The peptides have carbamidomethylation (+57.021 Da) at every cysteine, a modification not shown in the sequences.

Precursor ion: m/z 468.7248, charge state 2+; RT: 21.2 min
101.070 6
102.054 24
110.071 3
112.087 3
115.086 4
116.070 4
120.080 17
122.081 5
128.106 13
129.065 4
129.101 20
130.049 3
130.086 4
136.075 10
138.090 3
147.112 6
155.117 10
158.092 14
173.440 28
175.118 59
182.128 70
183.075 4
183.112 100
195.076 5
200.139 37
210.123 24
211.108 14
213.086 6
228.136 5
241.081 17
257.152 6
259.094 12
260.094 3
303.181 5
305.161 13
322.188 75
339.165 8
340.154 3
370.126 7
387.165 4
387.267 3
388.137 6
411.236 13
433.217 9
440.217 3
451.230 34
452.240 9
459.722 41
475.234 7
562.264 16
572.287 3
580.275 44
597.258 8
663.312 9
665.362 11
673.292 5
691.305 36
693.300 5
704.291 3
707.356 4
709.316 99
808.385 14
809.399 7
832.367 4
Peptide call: QVEEEFR (0.99)
PTMs: none
Elemental formula: C40H61N11O15
Theoretical neutral mass: 935.4349 Da
Precursor error: +0.2 ppm
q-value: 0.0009
Protein: 4-hydroxy-3-methylbut-2-en-1-yl diphosphate synthase (flavodoxin) (ispG, Q8RG40)
Protein positions: 279-285
Protein's organism: Fusobacterium nucleatum
Residues whose order the peaks leave open: none
Fragment annotation:
101.070 6 a1
102.054 24 immonium E
110.071 3 unknown
112.087 3 immonium R-NH3
115.086 4 unknown
116.070 4 unknown
120.080 17 immonium F
122.081 5 unknown
128.106 13 unknown
129.065 4 unknown
129.101 20 unknown
130.049 3 unknown
130.086 4 unknown
136.075 10 unknown
138.090 3 unknown
147.112 6 unknown
155.117 10 unknown
158.092 14 y1-NH3
173.440 28 unknown
175.118 59 y1
182.128 70 unknown
183.075 4 unknown
183.112 100 unknown
195.076 5 unknown
200.139 37 a2
210.123 24 b2-H2O
211.108 14 b2-NH3
213.086 6 unknown
228.136 5 b2
241.081 17 internal-EE-H2O
257.152 6 unknown
259.094 12 internal-EE
260.094 3 unknown
303.181 5 unknown
305.161 13 y2-NH3
322.188 75 y2
339.165 8 b3-H2O
340.154 3 b3-NH3
370.126 7 internal-EEE-H2O
387.165 4 unknown
387.267 3 unknown
388.137 6 internal-EEE
411.236 13 unknown
433.217 9 y3-H2O
440.217 3 unknown
451.230 34 y3
452.240 9 unknown
459.722 41 precursor-H2O 2+
475.234 7 unknown
562.264 16 y4-H2O
572.287 3 unknown
580.275 44 y4
597.258 8 b5-H2O
663.312 9 unknown
665.362 11 unknown
673.292 5 unknown
691.305 36 y5-H2O
693.300 5 unknown
704.291 3 unknown
707.356 4 unknown
709.316 99 y5
808.385 14 y6
809.399 7 unknown
832.367 4 unknown

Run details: Organism(s): Fusobacterium nucleatum subsp. nucleatum ATCC 23726. Conditions of this sample: strain: ATCC 23726. Digestion enzyme: trypsin. Acquisition details: instrument Orbitrap Fusion, fragmentation HCD.